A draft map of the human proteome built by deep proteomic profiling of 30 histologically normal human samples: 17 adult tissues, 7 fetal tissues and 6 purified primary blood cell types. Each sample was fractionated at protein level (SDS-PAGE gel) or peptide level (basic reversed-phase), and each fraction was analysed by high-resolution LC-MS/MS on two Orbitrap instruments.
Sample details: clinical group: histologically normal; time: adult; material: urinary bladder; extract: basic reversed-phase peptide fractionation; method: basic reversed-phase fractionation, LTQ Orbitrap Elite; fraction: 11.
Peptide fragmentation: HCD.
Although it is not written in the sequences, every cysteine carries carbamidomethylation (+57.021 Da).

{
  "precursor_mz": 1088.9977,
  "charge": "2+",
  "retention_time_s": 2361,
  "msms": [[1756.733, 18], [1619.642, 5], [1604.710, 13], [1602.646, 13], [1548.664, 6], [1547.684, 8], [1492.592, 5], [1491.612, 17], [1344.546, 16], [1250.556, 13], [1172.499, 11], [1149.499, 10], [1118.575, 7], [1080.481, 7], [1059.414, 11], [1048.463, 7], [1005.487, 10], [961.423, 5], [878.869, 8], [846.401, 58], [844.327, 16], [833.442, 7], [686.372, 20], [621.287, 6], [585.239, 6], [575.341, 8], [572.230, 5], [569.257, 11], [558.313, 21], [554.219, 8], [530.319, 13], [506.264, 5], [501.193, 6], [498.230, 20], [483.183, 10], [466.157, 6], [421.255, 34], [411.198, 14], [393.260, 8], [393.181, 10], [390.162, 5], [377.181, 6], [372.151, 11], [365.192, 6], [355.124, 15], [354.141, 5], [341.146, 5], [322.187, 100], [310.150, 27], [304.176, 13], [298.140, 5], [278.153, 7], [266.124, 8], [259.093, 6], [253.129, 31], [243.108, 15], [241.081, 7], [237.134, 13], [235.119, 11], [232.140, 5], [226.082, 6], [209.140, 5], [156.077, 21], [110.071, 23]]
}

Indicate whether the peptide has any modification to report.
None.

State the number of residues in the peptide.
20 residues.

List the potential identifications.
AIHVHQFGDLSQGCESTGPH (prob. 0.99)

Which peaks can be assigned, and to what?
156.077 y1, 253.129 y2, 310.150 y3, 411.198 y4, 498.230 y5, 844.327 y8, 1059.414 y10, 1172.499 y11, 1344.546 y13, 1491.612 y14, 1756.733 y16, 878.869 y16^2, 322.187 b3, 421.255 b4, 558.313 b5, 686.372 b6, 833.442 b7, 1005.487 b9, 1118.575 b10, 235.119 y2-H2O, 1602.646 y15-NH3, 304.176 b3-H2O, 393.260 a4, 530.319 a5, 1080.481 p-NH3^2, 209.140 HV-CO internal, 237.134 HV internal, 266.124 HQ internal, 365.192 VHQ internal, 110.071 immonium H

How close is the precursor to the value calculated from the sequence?
The error is +2.4 ppm relative to the theoretical m/z of 1088.9951.

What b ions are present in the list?
b3, b4, b5, b6, b7, b9 and b10.